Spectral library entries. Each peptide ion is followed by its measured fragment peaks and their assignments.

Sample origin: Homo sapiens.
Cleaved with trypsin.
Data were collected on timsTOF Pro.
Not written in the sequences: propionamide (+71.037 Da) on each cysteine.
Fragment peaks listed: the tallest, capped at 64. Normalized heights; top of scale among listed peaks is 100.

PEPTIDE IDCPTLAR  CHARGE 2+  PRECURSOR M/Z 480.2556
240.098 | 1%
262.082 | 2%
290.084 | 2%
291.170 | 1%
312.193 | 2% "int PTL"
321.157 | 1%
326.188 | 1%
343.016 | 1%
349.192 | 1%
357.158 | 1%
359.245 | 3% "y3"
373.151 | 5%
389.215 | 1%
399.238 | 2%
424.698 | 2%
429.687 | 1%
438.273 | 1%
440.735 | 2%
442.280 | 1% "y4-H2O"
452.158 | 1%
454.794 | 1%
460.290 | 7% "y4"
483.178 | 1%
494.315 | 1%
523.292 | 2%
539.334 | 4% "y5-H2O"
540.313 | 6% "y5-NH3"
545.305 | 2%
556.212 | 1%
557.343 | 100% "y5"
558.320 | 1%
569.285 | 1%
571.215 | 2%
571.253 | 1%
573.271 | 2%
595.273 | 3%
602.326 | 2%
603.350 | 1%
605.270 | 5%
611.351 | 8%
612.295 | 2%
613.360 | 2%
644.316 | 1%
660.362 | 2%
664.380 | 4%
713.372 | 7% "y6-H2O"
716.340 | 1%
731.387 | 43% "y6"
731.414 | 2%
733.314 | 1%
733.362 | 4%
742.358 | 2%
763.354 | 1%
763.391 | 3%
773.457 | 1%
777.297 | 3%
790.378 | 2%
791.391 | 3%
828.406 | 1% "y7-H2O"
830.399 | 2%
846.407 | 45% "y7"
849.366 | 1%
856.389 | 2%
861.425 | 7%
Probability correct: 99%